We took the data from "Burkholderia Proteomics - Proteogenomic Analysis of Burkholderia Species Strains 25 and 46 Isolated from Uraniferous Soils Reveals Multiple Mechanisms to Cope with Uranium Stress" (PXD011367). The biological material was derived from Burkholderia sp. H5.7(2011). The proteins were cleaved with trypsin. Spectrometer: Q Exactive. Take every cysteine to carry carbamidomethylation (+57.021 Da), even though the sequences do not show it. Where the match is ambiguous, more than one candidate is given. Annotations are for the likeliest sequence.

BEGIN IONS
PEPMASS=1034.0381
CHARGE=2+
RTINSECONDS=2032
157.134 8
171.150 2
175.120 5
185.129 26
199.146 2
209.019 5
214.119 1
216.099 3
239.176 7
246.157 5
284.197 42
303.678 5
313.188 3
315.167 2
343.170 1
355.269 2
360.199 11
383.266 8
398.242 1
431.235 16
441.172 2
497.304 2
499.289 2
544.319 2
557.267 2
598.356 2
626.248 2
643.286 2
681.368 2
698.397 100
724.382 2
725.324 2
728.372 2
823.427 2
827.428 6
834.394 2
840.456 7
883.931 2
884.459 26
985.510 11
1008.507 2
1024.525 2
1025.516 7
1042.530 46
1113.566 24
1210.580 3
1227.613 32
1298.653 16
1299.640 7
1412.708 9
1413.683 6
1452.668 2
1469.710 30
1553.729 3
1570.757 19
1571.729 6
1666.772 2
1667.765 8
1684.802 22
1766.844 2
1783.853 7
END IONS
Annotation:
  175.12 y1
  246.16 y2
  360.20 y3
  431.24 y4
  544.32 y5
  698.40 y7
  827.43 y8
  884.46 y9
  985.51 y10
  1042.53 y11
  1113.57 y12
  1227.61 y13
  1298.65 y14
  1469.71 y16
  1570.76 y17
  1684.80 y18
  1783.85 y19
  185.13 b2
  284.20 b3
  383.27 b4
  497.30 b5
  598.36 b6
  840.46 b9
  343.17 y3-NH3
  681.37 y7-NH3
  1024.53 y11-H2O
  1210.58 y13-NH3
  1452.67 y16-NH3
  1553.73 y17-NH3
  1666.77 y18-H2O
  1667.77 y18-NH3
  834.39 y18-NH3++
  1766.84 y19-NH3
  883.93 y19-NH3++
  823.43 b9-NH3
  1008.51 b11-NH3
  157.13 a2
  355.27 a4
  1025.52 prec-NH3++
  171.15 int VV-CO
  199.15 int VV
  214.12 int VN
  216.10 int NT
  313.19 int VVN
  315.17 int VNT
Sequences that fit:
- ALVVNTGNANAGTGEPGLANAR (very high, 99%)
Error: +5.4 ppm
Explained intensity: 90%
Measured neutral mass: 2066.062 Da
Residues the ladder does not order: A1-L2, G7-N8, P16-G17